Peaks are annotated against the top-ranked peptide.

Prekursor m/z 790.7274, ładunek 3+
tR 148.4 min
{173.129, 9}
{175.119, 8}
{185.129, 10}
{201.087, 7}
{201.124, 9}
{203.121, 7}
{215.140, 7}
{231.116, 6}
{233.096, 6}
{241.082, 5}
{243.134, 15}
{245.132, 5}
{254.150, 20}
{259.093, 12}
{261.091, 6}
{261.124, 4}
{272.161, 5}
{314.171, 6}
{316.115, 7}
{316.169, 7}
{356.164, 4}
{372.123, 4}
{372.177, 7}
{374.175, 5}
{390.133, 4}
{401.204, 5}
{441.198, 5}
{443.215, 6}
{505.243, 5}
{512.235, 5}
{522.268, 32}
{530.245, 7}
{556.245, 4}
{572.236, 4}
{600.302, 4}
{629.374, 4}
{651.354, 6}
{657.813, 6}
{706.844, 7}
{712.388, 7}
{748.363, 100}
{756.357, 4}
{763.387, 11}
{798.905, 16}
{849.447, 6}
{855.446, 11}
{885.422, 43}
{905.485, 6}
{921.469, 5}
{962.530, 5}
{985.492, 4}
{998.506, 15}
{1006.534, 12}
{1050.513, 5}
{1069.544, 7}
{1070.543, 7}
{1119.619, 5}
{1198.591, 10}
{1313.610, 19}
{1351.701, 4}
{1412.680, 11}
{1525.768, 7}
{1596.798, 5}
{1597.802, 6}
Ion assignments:
m/z 173.13: int. SL-CO
m/z 175.12: y1
m/z 185.13: int. LA
m/z 201.09: int. EA
m/z 201.12: int. SL
m/z 215.14: int. LE-CO
m/z 233.10: int. EM-CO
m/z 241.08: int. EE-H2O
m/z 243.13: int. LE
m/z 245.13: int. ML
m/z 254.15: b3-H2O
m/z 259.09: int. EE
m/z 261.09: int. EM
m/z 261.12: int. PY
m/z 272.16: b3
m/z 314.17: int. EAL
m/z 316.12: int. DEA
m/z 316.17: int. MLA
m/z 356.16: int. EML-H2O
m/z 372.12: int. EEM-H2O
m/z 372.18: int. LEE
m/z 374.18: int. EML
m/z 390.13: int. EEM
m/z 401.20: b4
m/z 443.22: y7(2+)
m/z 505.24: y4-NH3
m/z 512.24: b5-H2O
m/z 522.27: y4
m/z 530.25: b5
m/z 706.84: y12(2+)
m/z 748.36: y6
m/z 756.36: b7-H2O
m/z 763.39: y13(2+)
m/z 798.91: y14(2+)
m/z 855.45: y15(2+)
m/z 885.42: y7
m/z 985.49: y17(2+)
m/z 998.51: y8
m/z 1069.54: y9
m/z 1070.54: y9 M+1
m/z 1198.59: y10
m/z 1313.61: y11
m/z 1412.68: y12
m/z 1525.77: y13
m/z 1596.80: y14
m/z 1597.80: y14 M+1
Proposed sequence: ASLEEMLALVDEALHPEPYSR (confidence 99%)
Elemental formula: C104H164N26O35S
Monoisotopic mass: 2369.1573 Da
Explained intensity: 83%
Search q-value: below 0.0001
Source protein: N-acetylgalactosamine kinase (galk2, A0A8C4EIR2)
Measured neutral mass: 2369.160 Da

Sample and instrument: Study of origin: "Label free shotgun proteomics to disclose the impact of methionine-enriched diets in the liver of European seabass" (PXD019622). Sample from Dicentrarchus labrax. Recorded for this sample: material: liver; time: 85 days of feeding. Enzymatic digestion was performed using trypsin. The experiment used Q Exactive as its mass spectrometer.